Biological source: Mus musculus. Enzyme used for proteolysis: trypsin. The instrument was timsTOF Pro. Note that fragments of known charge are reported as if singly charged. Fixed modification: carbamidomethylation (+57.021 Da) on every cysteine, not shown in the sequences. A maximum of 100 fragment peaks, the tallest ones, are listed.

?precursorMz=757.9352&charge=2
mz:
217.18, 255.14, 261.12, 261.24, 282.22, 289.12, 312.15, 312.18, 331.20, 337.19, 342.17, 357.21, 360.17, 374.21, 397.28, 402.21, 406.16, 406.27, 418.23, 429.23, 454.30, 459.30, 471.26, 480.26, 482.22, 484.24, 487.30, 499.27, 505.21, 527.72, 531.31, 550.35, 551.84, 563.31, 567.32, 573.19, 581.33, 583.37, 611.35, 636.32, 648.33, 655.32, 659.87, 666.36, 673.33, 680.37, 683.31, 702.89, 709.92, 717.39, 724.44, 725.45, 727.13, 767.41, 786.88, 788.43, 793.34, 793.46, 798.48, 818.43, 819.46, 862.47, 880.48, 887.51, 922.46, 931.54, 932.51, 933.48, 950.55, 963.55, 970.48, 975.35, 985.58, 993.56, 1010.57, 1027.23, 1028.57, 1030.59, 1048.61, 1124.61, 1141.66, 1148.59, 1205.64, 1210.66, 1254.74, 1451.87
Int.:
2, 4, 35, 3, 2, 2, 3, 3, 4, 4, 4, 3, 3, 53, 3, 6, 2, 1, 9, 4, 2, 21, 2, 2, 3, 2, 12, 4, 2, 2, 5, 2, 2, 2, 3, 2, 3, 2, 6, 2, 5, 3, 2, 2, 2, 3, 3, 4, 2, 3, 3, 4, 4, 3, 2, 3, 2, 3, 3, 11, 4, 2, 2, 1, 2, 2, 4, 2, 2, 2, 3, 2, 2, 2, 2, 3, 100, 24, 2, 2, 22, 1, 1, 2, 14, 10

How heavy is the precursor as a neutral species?
Using (m/z − 1.00728) × 2, the mass is 1513.856 Da.

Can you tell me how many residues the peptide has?
13 residues long.

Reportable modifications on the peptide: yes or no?
Yes, it bears oxidation on M2.

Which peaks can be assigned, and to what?
- y3, 331.20
- y4, 418.23
- y5, 531.31
- y6, 717.39
- y7, 818.43
- y8, 931.54
- y9, 1028.57
- y10, 1141.66
- y11, 1254.74
- b2, 261.12
- b3, 374.21
- b4, 487.30
- b7, 798.48
- y9-H2O, 1010.57
- a4, 459.30
- M[Oxidation]LLP internal, 471.26
- PLTWL internal, 611.35

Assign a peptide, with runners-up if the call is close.
LM[Oxidation]LLPLTWLSSPK
Confidence: 0.99

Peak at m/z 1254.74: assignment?
m/z 1254.74 is y11: the last 11 residues (LLPLTWLSSPK), charge 1+.

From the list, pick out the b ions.
b2, b3, b4 and b7.

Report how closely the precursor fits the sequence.
We calculate m/z 757.9362, so the error is -1.3 ppm.